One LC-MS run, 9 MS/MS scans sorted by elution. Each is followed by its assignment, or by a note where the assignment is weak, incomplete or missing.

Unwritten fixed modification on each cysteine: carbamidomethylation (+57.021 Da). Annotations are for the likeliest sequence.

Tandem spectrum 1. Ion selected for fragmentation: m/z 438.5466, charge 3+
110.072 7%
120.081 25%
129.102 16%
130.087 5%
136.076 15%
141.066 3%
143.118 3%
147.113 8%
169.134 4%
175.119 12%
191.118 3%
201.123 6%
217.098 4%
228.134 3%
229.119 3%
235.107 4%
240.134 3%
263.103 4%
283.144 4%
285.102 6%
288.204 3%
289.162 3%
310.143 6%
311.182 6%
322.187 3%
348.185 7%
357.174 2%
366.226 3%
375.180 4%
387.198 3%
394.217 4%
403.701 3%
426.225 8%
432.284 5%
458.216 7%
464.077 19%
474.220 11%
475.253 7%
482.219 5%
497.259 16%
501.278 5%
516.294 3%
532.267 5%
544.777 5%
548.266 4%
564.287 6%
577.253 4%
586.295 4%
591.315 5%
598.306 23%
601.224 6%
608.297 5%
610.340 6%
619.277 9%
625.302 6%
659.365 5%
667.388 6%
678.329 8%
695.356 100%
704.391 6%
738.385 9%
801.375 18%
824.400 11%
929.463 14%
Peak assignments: no ion series assigned
Candidates: no confident match

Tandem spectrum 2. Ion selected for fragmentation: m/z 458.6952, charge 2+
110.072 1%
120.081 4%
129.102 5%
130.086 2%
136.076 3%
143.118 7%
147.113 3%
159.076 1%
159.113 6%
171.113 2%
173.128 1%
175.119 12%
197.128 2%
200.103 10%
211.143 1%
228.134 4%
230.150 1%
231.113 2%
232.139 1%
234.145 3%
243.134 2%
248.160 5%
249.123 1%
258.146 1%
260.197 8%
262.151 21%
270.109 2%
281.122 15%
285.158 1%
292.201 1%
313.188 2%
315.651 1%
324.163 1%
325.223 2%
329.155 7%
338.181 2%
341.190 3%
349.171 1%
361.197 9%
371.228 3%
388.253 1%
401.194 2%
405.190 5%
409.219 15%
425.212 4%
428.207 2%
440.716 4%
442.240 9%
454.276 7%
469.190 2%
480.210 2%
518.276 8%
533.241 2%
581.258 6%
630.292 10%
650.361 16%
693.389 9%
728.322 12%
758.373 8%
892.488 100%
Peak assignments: no ion series assigned
Candidates: not identified

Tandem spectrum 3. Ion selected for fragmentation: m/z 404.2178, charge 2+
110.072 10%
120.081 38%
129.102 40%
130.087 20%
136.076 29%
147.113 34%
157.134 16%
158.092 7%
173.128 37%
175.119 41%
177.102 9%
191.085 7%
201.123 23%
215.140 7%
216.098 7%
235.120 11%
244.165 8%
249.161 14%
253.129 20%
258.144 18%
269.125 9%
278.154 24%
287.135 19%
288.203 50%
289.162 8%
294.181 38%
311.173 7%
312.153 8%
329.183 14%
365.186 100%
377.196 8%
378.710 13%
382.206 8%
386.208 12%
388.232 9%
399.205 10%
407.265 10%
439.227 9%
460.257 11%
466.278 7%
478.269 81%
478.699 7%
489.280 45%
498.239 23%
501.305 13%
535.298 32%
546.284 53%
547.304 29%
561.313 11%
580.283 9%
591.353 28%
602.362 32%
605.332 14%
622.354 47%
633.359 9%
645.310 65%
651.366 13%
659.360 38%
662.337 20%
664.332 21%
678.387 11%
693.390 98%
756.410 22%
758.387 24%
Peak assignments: y(1) 147.113; y(2) 278.154; y(3) 365.186; y(4) 478.269; y(5) 591.353; y(6) 678.387; y(1)-H2O 129.102; y(1)-NH3 130.087; y(4)-H2O 460.257; b(3)-H2O 312.153
Candidates:
1. ESLLSMK 95%
Bonds covered: 6 of 6

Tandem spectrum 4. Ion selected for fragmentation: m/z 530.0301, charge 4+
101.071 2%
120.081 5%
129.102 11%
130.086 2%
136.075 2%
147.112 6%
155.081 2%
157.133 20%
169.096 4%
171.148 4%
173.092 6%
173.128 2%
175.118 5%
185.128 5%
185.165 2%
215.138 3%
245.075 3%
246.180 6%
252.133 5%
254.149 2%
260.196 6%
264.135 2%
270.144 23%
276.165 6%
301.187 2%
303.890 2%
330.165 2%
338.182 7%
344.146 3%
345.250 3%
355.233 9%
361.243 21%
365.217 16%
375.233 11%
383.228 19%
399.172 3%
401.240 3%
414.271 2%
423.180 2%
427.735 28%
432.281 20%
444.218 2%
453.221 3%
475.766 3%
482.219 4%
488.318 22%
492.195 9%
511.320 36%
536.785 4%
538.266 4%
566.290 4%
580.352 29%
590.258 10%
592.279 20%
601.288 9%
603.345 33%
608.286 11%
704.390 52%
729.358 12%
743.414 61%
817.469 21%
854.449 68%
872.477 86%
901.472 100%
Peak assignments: y(1) 175.118; y(2) 276.165; y(3) 375.233; y(4) 488.318; y(5) 603.345; y(6) 704.390; y(7) 817.469; b(11)++ 601.288; b(11)-H2O++ 592.279; a(2) 173.092; internal ELS 330.165
Candidates:
1. AELSKEDADKNVLTDLVTR 90%
Bonds covered: 8 of 18

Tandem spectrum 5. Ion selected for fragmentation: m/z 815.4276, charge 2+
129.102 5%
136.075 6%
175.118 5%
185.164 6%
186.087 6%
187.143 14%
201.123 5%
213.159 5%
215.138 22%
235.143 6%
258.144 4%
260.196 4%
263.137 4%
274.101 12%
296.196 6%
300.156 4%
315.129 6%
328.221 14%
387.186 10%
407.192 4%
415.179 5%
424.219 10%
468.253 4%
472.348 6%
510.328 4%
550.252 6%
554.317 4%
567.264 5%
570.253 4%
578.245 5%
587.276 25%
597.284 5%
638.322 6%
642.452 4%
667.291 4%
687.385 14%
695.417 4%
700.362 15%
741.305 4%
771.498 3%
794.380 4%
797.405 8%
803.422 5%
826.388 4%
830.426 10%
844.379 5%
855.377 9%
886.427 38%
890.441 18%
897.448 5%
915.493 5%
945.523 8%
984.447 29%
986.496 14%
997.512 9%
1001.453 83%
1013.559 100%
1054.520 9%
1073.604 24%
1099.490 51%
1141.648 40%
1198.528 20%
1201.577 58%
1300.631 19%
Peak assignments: no ion series assigned
Candidates: no reliable match

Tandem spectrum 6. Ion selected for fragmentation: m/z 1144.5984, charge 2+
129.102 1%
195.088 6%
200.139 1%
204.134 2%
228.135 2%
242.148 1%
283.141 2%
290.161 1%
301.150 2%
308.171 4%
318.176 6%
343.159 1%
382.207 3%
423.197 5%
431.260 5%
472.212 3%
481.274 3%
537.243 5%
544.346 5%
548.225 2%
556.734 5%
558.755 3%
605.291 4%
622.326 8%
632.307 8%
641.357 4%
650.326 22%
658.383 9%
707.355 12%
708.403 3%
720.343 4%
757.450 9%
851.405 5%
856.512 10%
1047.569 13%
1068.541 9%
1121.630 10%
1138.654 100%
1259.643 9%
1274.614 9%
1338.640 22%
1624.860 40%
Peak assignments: no ion series assigned
Candidates: no reliable match

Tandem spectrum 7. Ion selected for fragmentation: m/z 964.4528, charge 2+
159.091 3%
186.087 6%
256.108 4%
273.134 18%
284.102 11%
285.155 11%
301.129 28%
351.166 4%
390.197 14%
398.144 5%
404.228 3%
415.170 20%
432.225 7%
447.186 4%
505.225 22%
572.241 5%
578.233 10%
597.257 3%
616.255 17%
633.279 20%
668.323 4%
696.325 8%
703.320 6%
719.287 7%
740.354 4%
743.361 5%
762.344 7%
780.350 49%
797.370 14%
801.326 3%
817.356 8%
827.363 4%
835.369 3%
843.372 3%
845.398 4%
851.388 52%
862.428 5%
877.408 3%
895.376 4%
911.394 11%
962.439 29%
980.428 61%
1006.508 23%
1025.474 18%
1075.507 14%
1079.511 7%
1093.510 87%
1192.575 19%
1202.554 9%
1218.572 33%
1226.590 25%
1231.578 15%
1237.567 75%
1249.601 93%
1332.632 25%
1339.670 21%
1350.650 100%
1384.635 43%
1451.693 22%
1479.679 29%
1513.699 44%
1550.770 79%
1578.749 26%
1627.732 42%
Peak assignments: no ion series assigned
Candidates: no confident match

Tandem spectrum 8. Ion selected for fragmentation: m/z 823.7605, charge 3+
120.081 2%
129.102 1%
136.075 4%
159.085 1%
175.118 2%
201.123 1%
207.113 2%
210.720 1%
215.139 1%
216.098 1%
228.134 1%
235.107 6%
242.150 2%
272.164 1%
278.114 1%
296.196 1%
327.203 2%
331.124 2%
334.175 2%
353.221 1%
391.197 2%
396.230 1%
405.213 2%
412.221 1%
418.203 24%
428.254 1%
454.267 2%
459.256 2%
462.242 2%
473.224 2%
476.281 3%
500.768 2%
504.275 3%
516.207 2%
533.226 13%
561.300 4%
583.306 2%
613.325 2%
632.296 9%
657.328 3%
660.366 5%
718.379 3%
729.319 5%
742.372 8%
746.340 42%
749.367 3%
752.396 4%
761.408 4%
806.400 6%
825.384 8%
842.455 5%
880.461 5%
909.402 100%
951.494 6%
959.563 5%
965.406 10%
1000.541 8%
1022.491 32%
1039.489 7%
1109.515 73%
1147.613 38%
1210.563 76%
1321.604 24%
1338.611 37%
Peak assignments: no ion series assigned
Candidates: unknown

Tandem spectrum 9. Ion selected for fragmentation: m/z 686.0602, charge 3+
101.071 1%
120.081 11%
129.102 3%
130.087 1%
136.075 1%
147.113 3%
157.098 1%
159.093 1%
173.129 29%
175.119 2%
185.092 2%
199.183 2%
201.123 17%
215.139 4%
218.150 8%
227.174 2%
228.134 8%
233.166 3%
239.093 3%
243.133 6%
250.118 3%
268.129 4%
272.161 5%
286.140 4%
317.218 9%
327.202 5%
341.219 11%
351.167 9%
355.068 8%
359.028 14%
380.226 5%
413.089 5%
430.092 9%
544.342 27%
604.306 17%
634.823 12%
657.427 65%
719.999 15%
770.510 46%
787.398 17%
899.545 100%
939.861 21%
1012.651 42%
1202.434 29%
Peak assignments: no ion series assigned
Candidates: no reliable match

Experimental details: The origin of the sample is Polytomella sp. SAG 198.80. Conditions of this sample: strain: SAG 198.80; material: cells; medium: HBP medium with butyrate (1 gC/L); time: exponential growth phase. The digesting enzyme was trypsin. The peptides were measured on Q Exactive HF.